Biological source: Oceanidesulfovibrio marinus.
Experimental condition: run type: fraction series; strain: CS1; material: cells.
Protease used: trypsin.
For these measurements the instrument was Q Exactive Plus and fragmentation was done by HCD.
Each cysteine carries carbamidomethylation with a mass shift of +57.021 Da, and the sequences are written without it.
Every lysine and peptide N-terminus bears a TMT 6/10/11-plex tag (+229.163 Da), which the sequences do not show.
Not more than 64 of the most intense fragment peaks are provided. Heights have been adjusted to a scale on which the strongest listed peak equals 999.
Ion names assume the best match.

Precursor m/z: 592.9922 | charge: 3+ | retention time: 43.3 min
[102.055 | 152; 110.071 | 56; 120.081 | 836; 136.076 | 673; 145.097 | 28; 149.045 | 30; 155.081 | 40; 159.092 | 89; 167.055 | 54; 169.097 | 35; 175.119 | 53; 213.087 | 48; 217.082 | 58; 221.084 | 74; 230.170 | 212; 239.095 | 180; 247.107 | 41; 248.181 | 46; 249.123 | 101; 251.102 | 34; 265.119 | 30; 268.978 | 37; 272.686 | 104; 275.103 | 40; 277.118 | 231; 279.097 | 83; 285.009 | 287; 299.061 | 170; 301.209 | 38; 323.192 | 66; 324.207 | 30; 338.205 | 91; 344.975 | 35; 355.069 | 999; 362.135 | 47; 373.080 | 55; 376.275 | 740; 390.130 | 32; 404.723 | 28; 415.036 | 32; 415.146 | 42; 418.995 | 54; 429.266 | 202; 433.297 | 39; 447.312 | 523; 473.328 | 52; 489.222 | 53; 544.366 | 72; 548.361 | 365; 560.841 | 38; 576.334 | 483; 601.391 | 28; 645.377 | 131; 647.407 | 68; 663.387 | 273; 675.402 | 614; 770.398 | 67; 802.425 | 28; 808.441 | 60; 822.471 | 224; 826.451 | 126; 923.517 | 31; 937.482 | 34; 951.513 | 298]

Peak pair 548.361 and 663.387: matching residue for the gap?
Spacing 115.026 -> aspartate (D), residue mass 115.027.

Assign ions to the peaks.
376.275 -> y1 +K; 447.312 -> y2 +A; 548.361 -> y3 +T; 663.387 -> y4 +D; 826.451 -> y5 +Y; 301.209 -> b1 +A; 429.266 -> b2 +Q; 576.334 -> b3 +F; 675.402 -> b4 +V; 822.471 -> b5 +F; 951.513 -> b6 +E; 645.377 -> y4-H2O; 323.192 -> y4-H2O++; 808.441 -> y5-H2O; 404.723 -> y5-H2O++; 937.482 -> y6-H2O; 647.407 -> a4; 923.517 -> a6; 217.082 -> int. DT; 249.123 -> int. FE-CO; 251.102 -> int. YD-CO; 277.118 -> int. FE; 279.097 -> int. YD; 102.055 -> imm E; 120.081 -> imm F; 136.076 -> imm Y; 230.170 -> whole tag

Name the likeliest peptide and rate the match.
AQFVFEYDTAK (confidence 99%)

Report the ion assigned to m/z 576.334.
Ion b3 is the peak at m/z 576.334: the first 3 residues (AQF), charge 1+.

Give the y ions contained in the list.
y1, y2, y3, y4 and y5.

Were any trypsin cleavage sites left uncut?
There are none.

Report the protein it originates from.
ABC transporter substrate-binding protein (E8L03_02155, A0ABX6NB33), residues 208 to 218 (other genes whose proteins hold it: 1).